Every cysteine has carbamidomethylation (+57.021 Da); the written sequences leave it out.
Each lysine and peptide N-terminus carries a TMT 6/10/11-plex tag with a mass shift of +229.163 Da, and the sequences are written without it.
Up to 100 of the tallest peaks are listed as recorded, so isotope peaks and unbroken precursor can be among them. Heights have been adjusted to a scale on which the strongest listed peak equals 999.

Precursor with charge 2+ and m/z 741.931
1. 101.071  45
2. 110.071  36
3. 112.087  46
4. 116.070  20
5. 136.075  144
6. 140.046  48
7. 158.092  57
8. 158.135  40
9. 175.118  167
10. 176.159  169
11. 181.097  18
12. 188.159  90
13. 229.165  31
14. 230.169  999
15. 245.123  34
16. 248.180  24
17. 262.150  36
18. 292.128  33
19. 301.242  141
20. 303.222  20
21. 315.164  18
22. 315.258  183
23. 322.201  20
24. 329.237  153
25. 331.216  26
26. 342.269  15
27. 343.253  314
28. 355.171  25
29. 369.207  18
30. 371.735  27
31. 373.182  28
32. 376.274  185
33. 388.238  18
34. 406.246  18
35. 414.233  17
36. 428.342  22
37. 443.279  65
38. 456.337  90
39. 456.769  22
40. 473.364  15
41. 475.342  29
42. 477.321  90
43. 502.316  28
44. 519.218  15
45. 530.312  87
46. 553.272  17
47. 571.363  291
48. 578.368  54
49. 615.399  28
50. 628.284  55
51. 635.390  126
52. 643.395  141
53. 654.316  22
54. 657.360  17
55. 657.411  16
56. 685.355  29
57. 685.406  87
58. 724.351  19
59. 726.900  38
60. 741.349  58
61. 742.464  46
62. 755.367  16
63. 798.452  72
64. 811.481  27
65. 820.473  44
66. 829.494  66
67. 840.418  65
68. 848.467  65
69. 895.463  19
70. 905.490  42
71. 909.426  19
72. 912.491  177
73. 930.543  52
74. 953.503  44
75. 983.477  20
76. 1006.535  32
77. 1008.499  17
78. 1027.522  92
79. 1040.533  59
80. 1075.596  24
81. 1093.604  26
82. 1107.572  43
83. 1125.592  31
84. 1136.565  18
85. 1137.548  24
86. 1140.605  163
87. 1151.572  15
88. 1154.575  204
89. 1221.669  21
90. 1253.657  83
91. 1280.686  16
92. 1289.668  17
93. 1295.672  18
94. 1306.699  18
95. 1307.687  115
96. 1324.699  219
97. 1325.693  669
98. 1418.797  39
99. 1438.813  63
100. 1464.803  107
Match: IIDNYGTTK
Certainty: 99%
Mods: only the fixed ones
Molecular formula: C61[13C]8H113N13[15N]2O20
Intensity explained: 43%
Taxon: Nematostella vectensis
Order taken from the database: none
Annotated peaks: {"376.274": "y1", "477.321": "y2", "578.368": "y3", "635.390": "y4", "798.452": "y5", "912.491": "y6", "1027.522": "y7", "1140.605": "y8", "343.253": "b1", "456.337": "b2", "571.363": "b3", "685.406": "b4", "848.467": "b5", "905.490": "b6", "1006.535": "b7", "895.463": "y6-NH3", "315.258": "a1", "428.342": "a2", "657.411": "a4", "820.473": "a5", "136.075": "Imm-Y", "230.169": "cleaved tag"}

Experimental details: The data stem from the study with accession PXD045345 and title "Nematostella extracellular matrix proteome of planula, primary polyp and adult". Sample species: Nematostella vectensis. The sample: material: decellularized mesoglea (extracellular matrix). The enzyme used for digestion was trypsin. Source instrument: Q Exactive.